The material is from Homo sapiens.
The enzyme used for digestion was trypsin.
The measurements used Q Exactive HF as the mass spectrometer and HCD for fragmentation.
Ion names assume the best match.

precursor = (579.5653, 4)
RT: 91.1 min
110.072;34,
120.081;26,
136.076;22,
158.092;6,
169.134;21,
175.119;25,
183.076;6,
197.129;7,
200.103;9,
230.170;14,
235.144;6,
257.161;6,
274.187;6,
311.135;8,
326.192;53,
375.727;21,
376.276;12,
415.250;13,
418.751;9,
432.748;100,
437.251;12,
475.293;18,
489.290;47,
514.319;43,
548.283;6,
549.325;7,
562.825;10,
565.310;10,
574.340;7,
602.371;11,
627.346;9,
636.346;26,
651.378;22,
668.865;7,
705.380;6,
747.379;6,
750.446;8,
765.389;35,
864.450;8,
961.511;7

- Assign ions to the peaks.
  y1 at 175.12 | y2 at 274.19 | y3 at 437.25 | y4 at 565.31 | y5 at 636.35 | y6 at 765.39 | y7 at 864.45 | y8 at 961.51 | b2 at 415.25 | b3 at 514.32 | b4 at 651.38 | b4 2+ at 326.19 | b5 at 750.45 | b5 2+ at 375.73 | b6 2+ at 432.75 | b7 2+ at 489.29 | b8 2+ at 562.83 | b9 2+ at 627.35 | y1-NH3 at 158.09 | y2-NH3 at 257.16 | y4-NH3 at 548.28 | y6-H2O at 747.38 | b10-H2O 2+ at 668.87 | int PV-CO at 169.13 | int PV at 197.13 | int AQ at 200.10 | immonium H at 110.07 | immonium F at 120.08 | immonium Y at 136.08 | whole tag at 230.17

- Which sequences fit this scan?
    [+229.1629]-NAVHVNLFETPVEAQYVR (prob. 99%)

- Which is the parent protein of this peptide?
  Lactadherin (MFGE8, Q08431), residues 189 to 206.

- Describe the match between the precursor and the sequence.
  The expected m/z is 579.5641, making the error +2.1 ppm.

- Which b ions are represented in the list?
  b2, b3, b4, b5, b6, b7, b8 and b9.